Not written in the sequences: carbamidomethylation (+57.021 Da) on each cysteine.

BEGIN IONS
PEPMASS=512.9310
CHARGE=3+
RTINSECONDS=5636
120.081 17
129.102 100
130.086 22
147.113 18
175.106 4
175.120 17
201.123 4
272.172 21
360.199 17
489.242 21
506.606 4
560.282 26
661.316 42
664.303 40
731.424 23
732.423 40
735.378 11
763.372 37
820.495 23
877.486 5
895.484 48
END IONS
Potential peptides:
* SRTN[Deamidated]GFVLTAEGQR - highly likely, 90%
Chemical formula: C64H105N21O23
Theoretical neutral mass: 1535.7692 Da
Cleavages seen: 6 of 13
From protein: Transcriptional regulator, LysR family (PP_4668, Q88E00)
Protein positions: 61-74
Neutral mass: 1535.771 Da
Matched peaks:
y1 175.120
y3 360.199
y4 489.242
y5 560.282
b6 664.303
b7 763.372
a7 735.378
immonium F 120.081

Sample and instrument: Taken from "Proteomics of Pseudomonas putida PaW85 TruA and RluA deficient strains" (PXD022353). Derived from Pseudomonas putida KT2440. Experimental condition: strain: PaW85 (KT2440 isogenic); material: whole cells; genotype: truA deletion; medium: M9 glucose + casamino acids; time: mid-log phase. Proteins were digested with trypsin. Acquisition was done on LTQ Orbitrap XL.